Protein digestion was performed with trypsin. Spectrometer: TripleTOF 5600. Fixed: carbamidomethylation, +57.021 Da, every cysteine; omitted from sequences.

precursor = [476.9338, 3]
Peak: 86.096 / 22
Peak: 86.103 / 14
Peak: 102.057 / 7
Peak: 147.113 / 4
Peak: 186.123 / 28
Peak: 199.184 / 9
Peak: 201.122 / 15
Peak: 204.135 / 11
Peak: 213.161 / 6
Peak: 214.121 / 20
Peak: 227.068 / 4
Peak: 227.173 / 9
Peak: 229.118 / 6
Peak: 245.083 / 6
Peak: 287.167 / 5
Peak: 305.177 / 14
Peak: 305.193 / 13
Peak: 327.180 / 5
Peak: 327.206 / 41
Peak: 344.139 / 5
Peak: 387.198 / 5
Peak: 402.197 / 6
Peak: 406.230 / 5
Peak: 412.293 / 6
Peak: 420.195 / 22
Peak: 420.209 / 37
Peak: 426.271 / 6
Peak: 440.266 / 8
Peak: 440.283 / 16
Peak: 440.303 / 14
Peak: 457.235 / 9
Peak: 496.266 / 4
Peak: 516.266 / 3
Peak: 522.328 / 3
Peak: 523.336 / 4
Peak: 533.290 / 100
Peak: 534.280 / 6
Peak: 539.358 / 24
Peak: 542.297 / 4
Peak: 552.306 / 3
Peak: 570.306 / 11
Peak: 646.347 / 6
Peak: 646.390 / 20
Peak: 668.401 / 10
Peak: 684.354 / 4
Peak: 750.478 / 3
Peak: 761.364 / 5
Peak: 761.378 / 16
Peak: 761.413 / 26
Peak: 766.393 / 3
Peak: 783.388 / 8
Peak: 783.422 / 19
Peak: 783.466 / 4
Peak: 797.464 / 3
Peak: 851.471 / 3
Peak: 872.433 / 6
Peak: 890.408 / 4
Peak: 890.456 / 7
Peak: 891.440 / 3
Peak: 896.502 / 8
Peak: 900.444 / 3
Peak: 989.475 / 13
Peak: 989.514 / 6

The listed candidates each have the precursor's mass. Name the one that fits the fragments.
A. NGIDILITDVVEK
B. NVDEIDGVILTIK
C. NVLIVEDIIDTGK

NVLIVEDIIDTGK, labeled C. b and y ions matched in the spectrum: 1 for A, 2 for B and 16 for C.

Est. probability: 99%
Peaks accounted for: 86.096 [imm. L/I] | 147.113 [y1] | 186.123 [a2] | 201.122 [internal-VE-CO] | 204.135 [y2] | 213.161 [internal-VL] | 214.121 [b2] | 229.118 [internal-VE] | 287.167 [y3-H2O] | 305.177 [y3] | 327.206 [b3] | 402.197 [y4-H2O] | 412.293 [a4] | 420.209 [y4] | 440.283 [b4] | 516.266 [y5-NH3] | 522.328 [b5-NH3] | 533.290 [y5] | 539.358 [b5] | 646.390 [y6] | 668.401 [b6] | 761.413 [y7] | 766.393 [b7-NH3] | 783.422 [b7] | 872.433 [y8-H2O] | 890.456 [y8] | 896.502 [b8] | 989.514 [y9]